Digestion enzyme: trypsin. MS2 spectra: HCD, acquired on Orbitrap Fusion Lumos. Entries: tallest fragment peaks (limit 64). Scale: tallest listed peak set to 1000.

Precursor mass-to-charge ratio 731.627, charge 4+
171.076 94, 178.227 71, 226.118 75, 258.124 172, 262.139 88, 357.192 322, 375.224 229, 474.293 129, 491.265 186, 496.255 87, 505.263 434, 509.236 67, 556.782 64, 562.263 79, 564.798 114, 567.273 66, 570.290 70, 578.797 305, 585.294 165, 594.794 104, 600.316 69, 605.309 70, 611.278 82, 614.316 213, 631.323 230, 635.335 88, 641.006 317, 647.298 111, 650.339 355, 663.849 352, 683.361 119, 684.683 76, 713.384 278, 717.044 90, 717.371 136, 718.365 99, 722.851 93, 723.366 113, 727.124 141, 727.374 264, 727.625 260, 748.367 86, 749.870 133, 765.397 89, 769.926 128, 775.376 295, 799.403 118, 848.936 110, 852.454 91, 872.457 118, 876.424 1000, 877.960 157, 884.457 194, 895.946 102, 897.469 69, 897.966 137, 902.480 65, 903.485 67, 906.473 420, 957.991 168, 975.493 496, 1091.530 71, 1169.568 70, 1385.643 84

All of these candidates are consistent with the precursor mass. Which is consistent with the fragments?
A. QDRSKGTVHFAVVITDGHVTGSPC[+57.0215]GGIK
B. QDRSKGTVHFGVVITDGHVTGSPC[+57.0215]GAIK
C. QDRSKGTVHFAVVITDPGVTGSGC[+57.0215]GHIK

A - QDRSKGTVHFAVVITDGHVTGSPC[+57.0215]GGIK. b and y ion matches: 26 for A, 6 for B and 17 for C.

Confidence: 99%
Marked peaks: {"y9": 876.424, "y10": 975.493, "b9^2+": 505.263, "b17^2+": 906.473, "b18^3+": 650.339, "b12^2+": 663.849, "b10^2+": 578.797, "y8": 775.376, "b13^2+": 713.384, "p-17^4+": 727.374, "p-17^4+ isotope": 727.625, "y6": 631.323, "b11^2+": 614.316, "y18^2+": 884.457, "y19^2+": 957.991, "y12^2+": 585.294, "b16^2+": 877.960, "p-18^4+": 727.124, "b17-17^2+": 897.966, "y15^2+": 749.870, "b14^2+": 769.926, "b19^3+": 683.361, "y16^2+": 799.403, "b8": 872.457, "y17^2+": 848.936, "b20^3+": 717.044, "b9-18^2+": 496.255, "y14": 1385.643, "y20^3+": 684.683, "b11-18^2+": 605.309, "y12": 1169.568, "b17-18^2+": 897.469, "y11^2+": 556.782}